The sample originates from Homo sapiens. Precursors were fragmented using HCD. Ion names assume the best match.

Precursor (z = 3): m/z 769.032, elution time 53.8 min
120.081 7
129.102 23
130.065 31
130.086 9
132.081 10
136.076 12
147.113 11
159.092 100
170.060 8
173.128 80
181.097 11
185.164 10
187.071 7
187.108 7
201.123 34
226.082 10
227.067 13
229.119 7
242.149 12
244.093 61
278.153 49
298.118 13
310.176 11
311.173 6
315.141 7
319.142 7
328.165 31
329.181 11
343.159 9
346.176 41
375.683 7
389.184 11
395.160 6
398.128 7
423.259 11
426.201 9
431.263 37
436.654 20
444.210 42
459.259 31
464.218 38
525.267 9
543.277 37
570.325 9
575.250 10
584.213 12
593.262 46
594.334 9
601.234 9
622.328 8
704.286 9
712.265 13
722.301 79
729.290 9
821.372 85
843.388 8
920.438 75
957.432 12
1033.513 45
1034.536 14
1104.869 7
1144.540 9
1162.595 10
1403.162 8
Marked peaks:
159.092 → immonium W
821.372 → y7
173.128 → a2
722.301 → y6
920.438 → y8
244.093 → internal QD
278.153 → y2
593.262 → y5
1033.513 → y9
444.210 → b4
464.218 → y4
543.277 → b5
201.123 → b2
129.102 → y1-H2O
242.149 → internal LQ
957.432 → b10
147.113 → y1
329.181 → b3
389.184 → y3-H2O
575.250 → y5-H2O
525.267 → b5-H2O
343.159 → internal QDV
426.201 → b4-H2O
704.286 → y6-H2O
130.086 → y1-NH3
843.388 → b9
187.071 → internal DA
229.119 → internal VE
311.173 → b3-H2O
Ranked matches:
1. SLQDVGGDANWQLVVEEGEMK with an M+1 precursor (confidence 90%)
Mods: none
Calculated mass: 2303.0740 Da
Intensity explained: 67%
From protein: Ceramide transfer protein (CERT1, Q9Y5P4)
Residues: 408-428
Organism: Homo sapiens
Observed mass: 2304.074 Da (M+1 peak)
Order taken from the database: S1-L2, G6-A9, W11-Q12, G18-E19